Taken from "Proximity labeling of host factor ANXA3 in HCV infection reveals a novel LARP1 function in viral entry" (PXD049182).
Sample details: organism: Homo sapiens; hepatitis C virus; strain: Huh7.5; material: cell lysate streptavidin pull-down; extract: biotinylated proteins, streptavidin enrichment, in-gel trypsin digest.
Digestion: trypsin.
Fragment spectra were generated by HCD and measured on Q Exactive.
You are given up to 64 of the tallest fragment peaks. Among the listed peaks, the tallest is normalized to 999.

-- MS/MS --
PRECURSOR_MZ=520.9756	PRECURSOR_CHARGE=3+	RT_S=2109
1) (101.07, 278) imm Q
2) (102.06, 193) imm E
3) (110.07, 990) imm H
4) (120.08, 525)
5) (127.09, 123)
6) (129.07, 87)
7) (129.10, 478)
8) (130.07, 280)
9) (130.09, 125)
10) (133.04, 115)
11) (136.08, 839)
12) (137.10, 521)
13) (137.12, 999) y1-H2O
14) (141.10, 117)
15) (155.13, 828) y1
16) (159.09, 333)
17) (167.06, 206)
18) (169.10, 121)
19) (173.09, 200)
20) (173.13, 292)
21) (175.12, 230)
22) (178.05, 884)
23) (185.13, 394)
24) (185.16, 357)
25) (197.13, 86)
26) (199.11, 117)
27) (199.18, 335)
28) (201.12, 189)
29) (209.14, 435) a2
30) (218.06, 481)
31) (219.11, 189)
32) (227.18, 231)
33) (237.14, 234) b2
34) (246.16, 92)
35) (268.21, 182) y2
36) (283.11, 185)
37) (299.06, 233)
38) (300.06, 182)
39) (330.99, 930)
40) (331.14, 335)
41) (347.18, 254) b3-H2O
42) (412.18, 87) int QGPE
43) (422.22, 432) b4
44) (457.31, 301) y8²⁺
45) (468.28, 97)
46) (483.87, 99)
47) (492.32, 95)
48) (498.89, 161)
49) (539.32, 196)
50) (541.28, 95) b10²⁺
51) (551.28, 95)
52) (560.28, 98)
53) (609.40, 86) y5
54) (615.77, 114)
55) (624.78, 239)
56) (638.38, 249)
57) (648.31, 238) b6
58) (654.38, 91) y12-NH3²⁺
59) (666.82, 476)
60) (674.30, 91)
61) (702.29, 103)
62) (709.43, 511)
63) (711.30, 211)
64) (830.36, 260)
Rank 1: HVQGPEPAK[Label:13C(6)15N(2)]EVLLK[Label:13C(6)15N(2)] - high
Error: +2.8 ppm; Bonds covered: 7 of 13; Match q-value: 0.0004; Source protein: Cingulin (CGN, Q9P2M7); Stretches of unproven order: H1-V2, Q3-G4, P5-E6, P7-K9, V11-L12